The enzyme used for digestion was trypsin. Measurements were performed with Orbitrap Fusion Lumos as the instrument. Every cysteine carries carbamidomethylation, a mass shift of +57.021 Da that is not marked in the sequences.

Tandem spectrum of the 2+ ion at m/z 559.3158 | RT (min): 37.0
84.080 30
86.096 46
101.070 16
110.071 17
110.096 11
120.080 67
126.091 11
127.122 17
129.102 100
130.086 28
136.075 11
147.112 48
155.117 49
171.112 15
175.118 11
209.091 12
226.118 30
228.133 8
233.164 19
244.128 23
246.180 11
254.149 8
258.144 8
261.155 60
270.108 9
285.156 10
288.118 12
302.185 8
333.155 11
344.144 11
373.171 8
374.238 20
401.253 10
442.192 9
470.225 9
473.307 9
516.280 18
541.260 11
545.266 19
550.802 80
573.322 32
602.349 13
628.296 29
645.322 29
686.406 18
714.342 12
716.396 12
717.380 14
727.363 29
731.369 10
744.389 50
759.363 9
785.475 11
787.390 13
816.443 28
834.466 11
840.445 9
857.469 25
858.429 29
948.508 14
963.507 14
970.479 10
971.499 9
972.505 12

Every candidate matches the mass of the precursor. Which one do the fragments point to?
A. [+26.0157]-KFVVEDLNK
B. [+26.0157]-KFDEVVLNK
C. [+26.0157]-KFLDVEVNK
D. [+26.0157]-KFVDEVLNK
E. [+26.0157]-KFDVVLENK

D fits best. b and y ions matched to peaks: 11 for A, 11 for B, 7 for C, 15 for D and 9 for E.

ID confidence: 90%
Labelled peaks:
- K-NH3 immonium, 84.080
- L/I immonium, 86.096
- F immonium, 120.080
- a1, 127.122
- y1-H2O, 129.102
- y1-NH3, 130.086
- y1, 147.112
- b1, 155.117
- internal LN, 228.133
- y2-NH3, 244.128
- y2, 261.155
- b2-NH3, 285.156
- b2, 302.185
- internal VDE, 344.144
- y3, 374.238
- b3, 401.253
- y4, 473.307
- b4, 516.280
- p-NH3++, 550.802
- y5, 602.349
- b5-NH3, 628.296
- b5, 645.322
- a6, 716.396
- y6, 717.380
- b6-NH3, 727.363
- b6, 744.389
- y7, 816.443
- b7-NH3, 840.445
- b7, 857.469
- y8, 963.507